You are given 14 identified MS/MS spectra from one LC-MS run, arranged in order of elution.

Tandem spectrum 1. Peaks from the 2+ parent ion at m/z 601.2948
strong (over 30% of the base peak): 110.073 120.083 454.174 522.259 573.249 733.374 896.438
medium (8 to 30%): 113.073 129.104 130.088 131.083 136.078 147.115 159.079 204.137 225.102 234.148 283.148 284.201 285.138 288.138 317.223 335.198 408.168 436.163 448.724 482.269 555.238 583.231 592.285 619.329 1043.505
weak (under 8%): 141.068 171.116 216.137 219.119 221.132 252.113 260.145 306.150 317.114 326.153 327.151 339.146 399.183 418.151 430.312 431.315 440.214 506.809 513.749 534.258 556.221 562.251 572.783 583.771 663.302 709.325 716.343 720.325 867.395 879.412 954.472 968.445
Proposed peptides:
* GTFYNHFTSK (almost certain)
Precursor error: +15.5 ppm
Cleavages seen: 9 of 9
Neutral mass: 1200.575 Da
Annotation: 110.07 = imm. H, 120.08 = imm. F, 129.10 = y(1)-18, 130.09 = y(1)-17, 131.08 = a(2), 136.08 = imm. Y, 141.07 = b(2)-18, 147.12 = y(1), 159.08 = b(2), 216.14 = y(2)-18, 234.15 = y(2), 252.11 = internal-NH, 285.14 = internal-HF, 288.14 = b(3)-18, 306.15 = b(3), 335.20 = y(3), 399.18 = internal-NHF, 440.21 = y(7)-17^2+, 448.72 = y(7)^2+, 482.27 = y(4), 513.75 = y(8)-17^2+, 522.26 = y(8)^2+, 562.25 = internal-FYNH, 572.78 = y(9)^2+, 592.29 = prec-18^2+, 619.33 = y(5), 716.34 = y(6)-17, 720.33 = b(6), 733.37 = y(6), 867.40 = b(7), 879.41 = y(7)-17, 896.44 = y(7), 968.45 = b(8), 1043.51 = y(8)

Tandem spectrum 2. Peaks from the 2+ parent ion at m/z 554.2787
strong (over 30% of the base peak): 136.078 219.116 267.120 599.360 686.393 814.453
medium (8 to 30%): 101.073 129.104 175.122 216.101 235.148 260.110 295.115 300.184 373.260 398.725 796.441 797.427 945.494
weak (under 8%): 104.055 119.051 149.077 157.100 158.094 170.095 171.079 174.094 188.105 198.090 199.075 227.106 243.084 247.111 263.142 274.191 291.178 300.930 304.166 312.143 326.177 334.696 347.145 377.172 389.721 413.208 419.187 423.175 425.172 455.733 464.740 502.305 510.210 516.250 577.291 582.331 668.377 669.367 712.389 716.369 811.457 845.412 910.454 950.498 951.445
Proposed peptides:
* YVESIPDER (highly likely)
Precursor error: +16.6 ppm
Cleavages seen: 5 of 8
Neutral mass: 1106.543 Da
Annotation: 136.08 = imm. Y, 158.09 = y(1)-17, 175.12 = y(1), 235.15 = a(2), 263.14 = b(2), 304.17 = y(2), 516.25 = y(4), 716.37 = y(6), 845.41 = y(7)

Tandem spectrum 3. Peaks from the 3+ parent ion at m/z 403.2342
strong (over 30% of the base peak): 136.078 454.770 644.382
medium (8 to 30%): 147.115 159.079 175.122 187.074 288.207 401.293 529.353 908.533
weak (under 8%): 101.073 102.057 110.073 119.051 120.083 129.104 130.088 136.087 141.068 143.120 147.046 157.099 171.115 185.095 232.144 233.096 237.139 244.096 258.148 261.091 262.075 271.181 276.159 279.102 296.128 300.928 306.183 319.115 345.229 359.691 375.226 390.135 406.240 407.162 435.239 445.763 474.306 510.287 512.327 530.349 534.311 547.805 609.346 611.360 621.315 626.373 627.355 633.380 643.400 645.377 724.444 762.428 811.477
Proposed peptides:
* IGEPSIHVVEK (almost certain)
Precursor error: +16.5 ppm
Cleavages seen: 9 of 10
Neutral mass: 1206.681 Da
Annotation: 102.06 = imm. E, 110.07 = imm. H, 129.10 = y(1)-18, 130.09 = y(1)-17, 143.12 = a(2), 147.12 = y(1), 171.12 = b(2), 258.15 = y(2)-18, 276.16 = y(2), 306.18 = y(5)^2+, 375.23 = y(3), 406.24 = y(7)^2+, 435.24 = internal-PSIH, 445.76 = y(8)-18^2+, 454.77 = y(8)^2+, 510.29 = y(9)-18^2+, 534.31 = internal-PSIHV, 547.81 = y(10)^2+, 611.36 = y(5), 633.38 = internal-PSIHVV, 724.44 = y(6), 811.48 = y(7), 908.53 = y(8)

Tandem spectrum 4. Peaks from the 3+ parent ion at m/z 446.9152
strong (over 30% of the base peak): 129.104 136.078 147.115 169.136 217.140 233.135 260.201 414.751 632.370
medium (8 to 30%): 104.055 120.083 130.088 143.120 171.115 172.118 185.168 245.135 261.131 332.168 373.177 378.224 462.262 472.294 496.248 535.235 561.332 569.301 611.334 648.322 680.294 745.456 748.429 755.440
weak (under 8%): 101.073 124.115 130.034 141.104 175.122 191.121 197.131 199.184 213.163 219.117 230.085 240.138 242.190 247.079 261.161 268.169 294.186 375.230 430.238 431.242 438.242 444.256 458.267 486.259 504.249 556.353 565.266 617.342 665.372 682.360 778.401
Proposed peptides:
* MLFAQSADTVKK (highly likely)
Precursor error: +16.7 ppm
Cleavages seen: 3 of 11
Neutral mass: 1337.724 Da
Annotation: 104.06 = imm. M, 120.08 = imm. F, 130.09 = y(1)-17, 147.12 = y(1), 217.14 = a(2), 245.14 = b(2), 748.43 = y(7)

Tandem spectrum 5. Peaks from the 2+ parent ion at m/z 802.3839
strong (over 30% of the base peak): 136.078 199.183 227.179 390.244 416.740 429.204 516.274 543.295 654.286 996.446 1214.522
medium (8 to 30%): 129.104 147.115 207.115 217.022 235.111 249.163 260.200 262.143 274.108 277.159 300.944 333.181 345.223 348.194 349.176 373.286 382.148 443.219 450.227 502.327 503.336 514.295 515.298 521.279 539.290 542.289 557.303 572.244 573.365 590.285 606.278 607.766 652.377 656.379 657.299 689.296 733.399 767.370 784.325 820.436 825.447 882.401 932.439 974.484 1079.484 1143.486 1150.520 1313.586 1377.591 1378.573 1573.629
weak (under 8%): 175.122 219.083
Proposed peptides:
* ILYAM[Oxidation]NDLGM[Oxidation]TSDK (almost certain)
Precursor error: +16.4 ppm
Cleavages seen: 11 of 13
Neutral mass: 1602.753 Da
Annotation: 129.10 = y(1)-18, 136.08 = imm. Y, 147.12 = y(1), 199.18 = a(2), 207.12 = internal-YA-28, 219.08 = internal-AM[Oxidation], 227.18 = b(2), 235.11 = internal-YA, 249.16 = internal-LY-28, 262.14 = y(2), 277.16 = internal-LY, 349.18 = y(3), 382.15 = internal-YAM[Oxidation], 390.24 = b(3), 450.23 = y(4), 572.24 = y(10)^2+, 590.29 = y(6)-64, 607.77 = y(11)^2+, 654.29 = y(6), 657.30 = y(12)-64^2+, 689.30 = y(12)^2+, 767.37 = y(7), 882.40 = y(8), 996.45 = y(9), 1079.48 = y(10)-64, 1143.49 = y(10), 1150.52 = y(11)-64, 1214.52 = y(11), 1313.59 = y(12)-64, 1377.59 = y(12)

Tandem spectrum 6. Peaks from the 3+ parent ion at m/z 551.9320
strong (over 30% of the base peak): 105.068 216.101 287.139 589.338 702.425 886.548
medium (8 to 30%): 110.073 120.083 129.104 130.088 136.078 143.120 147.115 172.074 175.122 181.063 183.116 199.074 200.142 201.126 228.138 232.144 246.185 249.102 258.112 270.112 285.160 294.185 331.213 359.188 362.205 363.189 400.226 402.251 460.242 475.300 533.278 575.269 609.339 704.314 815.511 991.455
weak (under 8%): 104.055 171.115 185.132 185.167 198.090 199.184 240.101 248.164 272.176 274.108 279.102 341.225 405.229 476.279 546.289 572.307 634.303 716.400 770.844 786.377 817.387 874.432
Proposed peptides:
* INENM[Oxidation]HIYDFDVK (highly likely)
Precursor error: +14.3 ppm
Cleavages seen: 5 of 12
Neutral mass: 1652.774 Da
Annotation: 104.06 = imm. M, 110.07 = imm. H, 120.08 = imm. F, 129.10 = y(1)-18, 130.09 = y(1)-17, 136.08 = imm. Y, 147.12 = y(1), 200.14 = a(2), 228.14 = b(2), 246.19 = y(2), 770.84 = y(12)^2+, 786.38 = y(6)

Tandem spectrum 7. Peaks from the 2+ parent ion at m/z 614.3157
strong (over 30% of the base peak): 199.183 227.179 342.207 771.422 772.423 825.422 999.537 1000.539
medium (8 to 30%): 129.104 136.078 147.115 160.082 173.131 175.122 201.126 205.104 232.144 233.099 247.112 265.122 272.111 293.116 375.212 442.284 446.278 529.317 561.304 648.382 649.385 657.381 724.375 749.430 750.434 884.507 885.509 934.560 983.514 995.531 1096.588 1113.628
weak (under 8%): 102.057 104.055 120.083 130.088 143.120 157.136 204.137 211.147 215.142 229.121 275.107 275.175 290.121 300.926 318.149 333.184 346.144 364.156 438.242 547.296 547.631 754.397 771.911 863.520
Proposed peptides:
* MTGITYDLSAR (almost certain)
Precursor error: +16.5 ppm
Cleavages seen: 8 of 10
Neutral mass: 1226.617 Da
Annotation: 104.06 = imm. M, 136.08 = imm. Y, 175.12 = y(1), 205.10 = a(2), 233.10 = b(2), 272.11 = b(3)-18, 290.12 = b(3), 446.28 = y(4), 561.30 = y(5), 724.38 = y(6), 825.42 = y(7), 995.53 = y(9), 1096.59 = y(10)
Probably co-isolated: IIDINQSPIGR, charge 2, m/z 613.36; its peaks: 227.18 = b(2), 232.14 = y(2), 342.21 = b(3), 442.28 = y(4), 529.32 = y(5), 657.38 = y(6), 771.42 = y(7), 884.51 = y(8), 999.54 = y(9)

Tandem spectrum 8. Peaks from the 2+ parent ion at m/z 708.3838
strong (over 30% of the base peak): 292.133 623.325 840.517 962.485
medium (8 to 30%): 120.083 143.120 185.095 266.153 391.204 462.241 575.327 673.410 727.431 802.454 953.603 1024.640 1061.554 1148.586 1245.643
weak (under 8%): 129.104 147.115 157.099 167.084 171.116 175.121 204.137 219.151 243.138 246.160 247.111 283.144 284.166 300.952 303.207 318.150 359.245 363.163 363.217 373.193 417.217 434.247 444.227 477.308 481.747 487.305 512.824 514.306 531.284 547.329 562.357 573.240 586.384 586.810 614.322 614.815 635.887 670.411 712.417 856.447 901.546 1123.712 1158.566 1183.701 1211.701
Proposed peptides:
* GIPSVC[Carbamidomethyl]ESVQIAR (highly likely)
Precursor error: +20.6 ppm
Cleavages seen: 10 of 12
Neutral mass: 1414.753 Da
Annotation: 143.12 = a(2), 157.10 = internal-PS-28, 167.08 = internal-PS-18, 171.12 = b(2), 175.12 = y(1), 185.10 = internal-PS, 246.16 = y(2), 266.15 = internal-PSV-18, 284.17 = internal-PSV, 359.25 = y(3), 481.75 = y(8)^2+, 487.31 = y(4), 531.28 = y(9)^2+, 573.24 = internal-PSVC[Carbamidomethyl]E, 614.32 = y(11)-18^2+, 614.82 = y(11)-17^2+, 623.33 = y(11)^2+, 673.41 = y(6), 802.45 = y(7), 962.49 = y(8), 1061.55 = y(9), 1148.59 = y(10), 1245.64 = y(11)

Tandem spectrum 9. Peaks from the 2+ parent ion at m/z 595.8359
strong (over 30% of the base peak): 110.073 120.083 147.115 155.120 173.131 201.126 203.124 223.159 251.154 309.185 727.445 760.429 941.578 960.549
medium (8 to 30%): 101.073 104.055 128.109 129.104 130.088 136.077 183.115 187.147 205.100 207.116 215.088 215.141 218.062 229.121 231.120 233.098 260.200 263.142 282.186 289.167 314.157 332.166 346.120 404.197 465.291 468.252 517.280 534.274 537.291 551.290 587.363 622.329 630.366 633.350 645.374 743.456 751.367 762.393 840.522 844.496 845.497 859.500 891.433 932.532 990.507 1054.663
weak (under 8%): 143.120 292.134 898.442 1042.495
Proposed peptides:
* VMTVGDTQLVK (highly likely)
Precursor error: +16.4 ppm
Cleavages seen: 4 of 10
Neutral mass: 1189.657 Da
Annotation: 101.07 = imm. Q, 104.06 = imm. M, 129.10 = y(1)-18, 130.09 = y(1)-17, 147.12 = y(1), 203.12 = a(2), 231.12 = b(2), 314.16 = b(3)-18, 332.17 = b(3), 537.29 = y(10)-18^2+, 760.43 = y(7), 859.50 = y(8), 960.55 = y(9)
Probably co-isolated: FGSFEAFQEK, charge 2, m/z 595.29; its peaks: 205.10 = b(2), 292.13 = b(3), 551.29 = y(4), 622.33 = y(5), 751.37 = y(6), 898.44 = y(7), 1042.50 = y(9)

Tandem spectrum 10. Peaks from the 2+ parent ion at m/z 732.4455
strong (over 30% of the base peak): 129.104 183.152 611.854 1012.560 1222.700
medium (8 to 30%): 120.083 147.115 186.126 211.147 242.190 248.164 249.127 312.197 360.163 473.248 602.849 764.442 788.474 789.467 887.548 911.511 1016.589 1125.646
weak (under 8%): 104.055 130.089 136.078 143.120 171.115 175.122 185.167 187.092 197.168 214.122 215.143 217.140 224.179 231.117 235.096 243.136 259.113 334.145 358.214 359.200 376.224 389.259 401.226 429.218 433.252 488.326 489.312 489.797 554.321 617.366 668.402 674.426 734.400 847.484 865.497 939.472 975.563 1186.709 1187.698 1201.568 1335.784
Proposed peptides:
* KLPLTFFQIQTK (almost certain)
Precursor error: +14.8 ppm
Cleavages seen: 11 of 11
Neutral mass: 1462.876 Da
Annotation: 120.08 = imm. F, 129.10 = y(1)-18, 130.09 = y(1)-17, 147.12 = y(1), 183.15 = internal-LP-28, 211.15 = internal-LP, 215.14 = internal-LT, 224.18 = b(2)-18, 231.12 = internal-TF-18, 242.19 = b(2), 248.16 = y(2), 249.13 = internal-TF, 312.20 = internal-PLT, 358.21 = y(3)-18, 359.20 = y(3)-17, 376.22 = y(3), 489.31 = y(4), 554.32 = y(9)-18^2+, 602.85 = y(10)-18^2+, 611.85 = y(10)^2+, 617.37 = y(5), 668.40 = y(11)^2+, 734.40 = internal-PLTFFQ, 764.44 = y(6), 911.51 = y(7), 1012.56 = y(8), 1125.65 = y(9), 1222.70 = y(10), 1335.78 = y(11)
Probably co-isolated: EFGLEVNSVVITR, charge 2, m/z 731.91; its peaks: 175.12 = y(1), 334.15 = b(3), 488.33 = y(4), 674.43 = y(6), 788.47 = y(7), 887.55 = y(8), 1016.59 = y(9)

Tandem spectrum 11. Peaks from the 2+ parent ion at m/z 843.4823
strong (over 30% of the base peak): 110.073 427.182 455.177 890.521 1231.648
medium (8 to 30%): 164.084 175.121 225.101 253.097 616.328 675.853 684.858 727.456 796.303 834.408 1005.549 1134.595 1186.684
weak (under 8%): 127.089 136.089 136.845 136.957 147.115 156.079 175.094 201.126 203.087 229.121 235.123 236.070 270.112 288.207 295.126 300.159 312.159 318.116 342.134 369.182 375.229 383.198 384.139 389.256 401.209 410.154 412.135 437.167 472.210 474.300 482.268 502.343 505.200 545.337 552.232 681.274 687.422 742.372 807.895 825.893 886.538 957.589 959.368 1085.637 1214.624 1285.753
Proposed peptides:
* LDATVTQADLLAVVEK (highly likely)
Precursor error: +15.0 ppm
Cleavages seen: 10 of 15
Neutral mass: 1684.950 Da
Annotation: 147.12 = y(1), 201.13 = a(2), 229.12 = b(2), 300.16 = b(3), 375.23 = y(3), 383.20 = b(4)-18, 401.21 = b(4), 474.30 = y(4), 482.27 = b(5)-18, 545.34 = y(5), 886.54 = y(8), 1085.64 = y(10), 1186.68 = y(11), 1285.75 = y(12)

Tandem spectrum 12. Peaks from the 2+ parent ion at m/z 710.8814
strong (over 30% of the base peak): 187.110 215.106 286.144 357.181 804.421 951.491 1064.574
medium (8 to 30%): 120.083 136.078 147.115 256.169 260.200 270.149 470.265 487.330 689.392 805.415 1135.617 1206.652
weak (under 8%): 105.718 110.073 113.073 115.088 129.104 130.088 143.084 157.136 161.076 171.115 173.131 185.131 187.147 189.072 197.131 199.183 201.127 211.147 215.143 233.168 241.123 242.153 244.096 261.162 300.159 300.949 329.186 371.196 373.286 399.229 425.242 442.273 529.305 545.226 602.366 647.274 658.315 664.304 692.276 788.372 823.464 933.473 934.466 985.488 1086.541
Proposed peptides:
* DVAALFDSDNLLK (almost certain)
Precursor error: +16.7 ppm
Cleavages seen: 10 of 12
Neutral mass: 1419.748 Da
Annotation: 115.09 = internal-AA-28, 120.08 = imm. F, 129.10 = y(1)-18, 130.09 = y(1)-17, 143.08 = internal-AA, 147.12 = y(1), 157.14 = internal-AL-28, 171.12 = internal-VA, 185.13 = internal-AL, 187.11 = a(2), 215.11 = b(2), 233.17 = internal-LF-28, 242.15 = internal-VAA, 256.17 = internal-AAL, 260.20 = y(2), 261.16 = internal-LF, 286.14 = b(3), 329.19 = a(4), 357.18 = b(4), 373.29 = y(3), 442.27 = a(5), 470.27 = b(5), 487.33 = y(4), 689.39 = y(6), 804.42 = y(7), 933.47 = y(8)-18, 934.47 = y(8)-17, 951.49 = y(8), 1064.57 = y(9), 1135.62 = y(10), 1206.65 = y(11)

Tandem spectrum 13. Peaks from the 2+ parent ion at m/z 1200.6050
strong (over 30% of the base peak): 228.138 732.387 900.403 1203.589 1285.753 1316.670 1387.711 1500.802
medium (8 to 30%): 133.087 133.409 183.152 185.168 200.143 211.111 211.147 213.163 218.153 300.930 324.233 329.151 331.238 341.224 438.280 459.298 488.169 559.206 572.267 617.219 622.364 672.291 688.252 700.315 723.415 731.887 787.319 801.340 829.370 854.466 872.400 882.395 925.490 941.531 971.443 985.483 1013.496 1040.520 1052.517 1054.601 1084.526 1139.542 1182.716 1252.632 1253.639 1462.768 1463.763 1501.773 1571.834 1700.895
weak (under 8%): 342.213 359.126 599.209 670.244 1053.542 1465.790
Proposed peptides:
* IVEDDQEAIAIYDAMTYQIAK (almost certain)
Precursor error: +16.2 ppm
Cleavages seen: 16 of 20
Neutral mass: 2399.195 Da
Annotation: 185.17 = a(2), 200.14 = y(2)-18, 213.16 = b(2), 218.15 = y(2), 329.15 = internal-QEA, 331.24 = y(3), 359.13 = internal-DDQ, 459.30 = y(4), 488.17 = internal-EDDQ, 572.27 = b(5), 622.36 = y(5), 700.32 = b(6), 723.42 = y(6), 829.37 = b(7), 854.47 = y(7), 882.40 = b(8)-18, 900.40 = b(8), 925.49 = y(8), 1013.50 = b(9), 1040.52 = y(9), 1084.53 = b(10), 1203.59 = y(10), 1316.67 = y(11), 1387.71 = y(12), 1500.80 = y(13), 1571.83 = y(14), 1700.90 = y(15)

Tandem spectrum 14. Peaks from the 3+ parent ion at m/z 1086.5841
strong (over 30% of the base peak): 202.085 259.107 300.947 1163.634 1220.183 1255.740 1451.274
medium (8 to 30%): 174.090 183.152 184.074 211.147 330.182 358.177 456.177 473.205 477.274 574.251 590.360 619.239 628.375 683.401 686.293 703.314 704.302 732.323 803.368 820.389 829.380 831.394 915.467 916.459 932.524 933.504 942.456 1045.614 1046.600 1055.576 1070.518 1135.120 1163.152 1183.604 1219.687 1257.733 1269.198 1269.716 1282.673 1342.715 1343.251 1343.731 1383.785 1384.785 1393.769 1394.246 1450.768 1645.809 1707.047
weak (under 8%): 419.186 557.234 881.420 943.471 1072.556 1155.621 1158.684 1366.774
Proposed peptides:
* NSGVDTFVLGC[Carbamidomethyl]THYPLLQPIIENVLGSSVK (highly likely)
Precursor error: +15.4 ppm
Cleavages seen: 17 of 29
Neutral mass: 3256.730 Da
Annotation: 174.09 = a(2), 183.15 = internal-PL-28, 184.07 = b(2)-18, 202.09 = b(2), 211.15 = internal-PL, 259.11 = b(3), 330.18 = a(4), 358.18 = b(4), 456.18 = b(5)-17, 473.21 = b(5), 477.27 = y(5), 557.23 = b(6)-17, 574.25 = b(6), 590.36 = y(6), 628.38 = y(12)^2+, 683.40 = y(13)-18^2+, 703.31 = b(7)-18, 704.30 = b(7)-17, 803.37 = b(8)-17, 820.39 = b(8), 881.42 = b(16)^2+, 915.47 = b(9)-18, 916.46 = b(9)-17, 932.52 = y(9), 1045.61 = y(10), 1158.68 = y(11), 1163.15 = y(21)^2+, 1219.69 = y(22)^2+, 1220.18 = y(22)^2+ iso1, 1255.74 = y(12), 1269.20 = y(23)^2+, 1342.72 = y(24)^2+, 1366.77 = y(13)-17, 1383.79 = y(13), 1384.79 = y(13) iso1, 1450.77 = y(26)^2+, 1451.27 = y(26)^2+ iso1, 1707.05 = y(16)

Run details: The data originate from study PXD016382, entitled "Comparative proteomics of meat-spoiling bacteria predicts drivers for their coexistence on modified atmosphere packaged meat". Sample conditions: material: bacterial cells; medium: meat simulation medium; time: exponential growth phase. The proteins underwent trypsin digestion. The instrument was Q Exactive HF-X, and the fragmentation method was HCD.